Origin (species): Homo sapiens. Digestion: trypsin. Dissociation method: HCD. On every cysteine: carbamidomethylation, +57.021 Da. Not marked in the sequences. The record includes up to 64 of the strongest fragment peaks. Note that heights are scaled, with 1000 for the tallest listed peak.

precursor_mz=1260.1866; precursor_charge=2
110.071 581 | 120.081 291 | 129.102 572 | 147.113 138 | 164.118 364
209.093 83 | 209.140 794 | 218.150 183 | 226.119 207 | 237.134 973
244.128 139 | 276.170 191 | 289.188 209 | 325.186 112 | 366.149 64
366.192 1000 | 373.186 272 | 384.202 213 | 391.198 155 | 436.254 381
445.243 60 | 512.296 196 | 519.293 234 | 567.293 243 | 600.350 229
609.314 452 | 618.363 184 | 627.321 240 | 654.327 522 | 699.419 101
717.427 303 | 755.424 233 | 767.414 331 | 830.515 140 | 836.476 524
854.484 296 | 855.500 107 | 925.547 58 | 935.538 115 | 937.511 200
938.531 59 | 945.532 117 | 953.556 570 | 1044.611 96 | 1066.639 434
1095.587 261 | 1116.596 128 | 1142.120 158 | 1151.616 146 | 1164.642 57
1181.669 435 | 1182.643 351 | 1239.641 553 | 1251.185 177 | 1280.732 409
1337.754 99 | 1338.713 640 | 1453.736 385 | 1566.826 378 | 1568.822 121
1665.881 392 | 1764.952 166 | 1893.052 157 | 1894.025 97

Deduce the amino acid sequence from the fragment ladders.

Given a precursor m/z of 1260.1866 and a charge of 2+, the neutral mass equals 2518.359 Da.

y series, read from the C-terminus, beginning at water plus a proton (19.018):
y1 147.113: +128.095 = K
y2 218.150: +71.037 = A
y3 289.188: +71.038 = A
y4 436.254: +147.066 = F
y5 567.293: +131.039 = M
y6 654.327: +87.034 = S
y7 767.414: +113.087 = L/I
y9 937.511: +170.097 = a mass that would fit A + V, or G + L/I
y11 1095.587: +158.076 = a mass that would fit A + S, or G + T
y13 1239.641: +144.054 = a mass that would fit G + S
y14 1338.713: +99.072 = V
y15 1453.736: +115.023 = D
y16 1566.826: +113.090 = L/I
y17 1665.881: +99.055 = V
y18 1764.952: +99.071 = V
y19 1893.052: +128.100 = K
Subtracting the last y ion from MH+: 626.31 = a gap (residues unknown)

The b series is read from the N-terminus and starts from a proton (1.007):
b2 237.134: +236.127 = a mass that would fit H + V
b3 384.202: +147.068 = F
b4 512.296: +128.094 = K
b5 627.321: +115.025 = D
b6 755.424: +128.103 = K
b7 854.484: +99.060 = V
b8 953.556: +99.072 = V
b9 1066.639: +113.083 = L/I
b10 1181.669: +115.030 = D
b11 1280.732: +99.063 = V
b12 1337.754: +57.022 = G

From b 1337.754, y 1095.587 and the neutral mass: 87.03 = S

That gives [gap 236.127]FKDKVVLDVGS[gap 158.076][gap 170.097]LSMFAAK; these steps do not settle the rest. Mass does not tell L from I, so L stands for either.

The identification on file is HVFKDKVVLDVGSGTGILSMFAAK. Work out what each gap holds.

HV weighs 236.127, for the gap of 236.127.
GT weighs 158.069, for the gap of 158.076.
GI weighs 170.106, for the gap of 170.097.
The whole peptide comes to 2518.362 Da, against 2518.359 measured.

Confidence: near certain
Fragment assignments: 110.07 (Imm-H), 120.08 (Imm-F), 129.10 (y1-H2O+), 147.11 (y1+), 209.14 (a2+), 218.15 (y2+), 237.13 (b2+), 244.13 (internal KD), 276.17 (internal FK), 289.19 (y3+), 366.15 (internal SMF), 366.19 (b3-H2O+), 384.20 (b3+), 391.20 (internal FKD), 436.25 (y4+), 512.30 (b4+), 519.29 (internal FKDK), 567.29 (y5+), 609.31 (b5-H2O+), 627.32 (b5+), 654.33 (y6+), 755.42 (b6+), 767.41 (y7+), 836.48 (b7-H2O+), 854.48 (b7+), 935.54 (b8-H2O+), 937.51 (y9+), 953.56 (b8+), 1066.64 (b9+), 1095.59 (y11+), 1142.12 (y22++), 1151.62 (b22++), 1164.64 (b10-NH3+), 1181.67 (b10+), 1182.64 (y23-H2O++), 1239.64 (y13+), 1251.19 (prec-H2O++), 1280.73 (b11+), 1337.75 (b12+), 1338.71 (y14+), 1453.74 (y15+), 1566.83 (y16+), 1665.88 (y17+), 1764.95 (y18+), 1893.05 (y19+)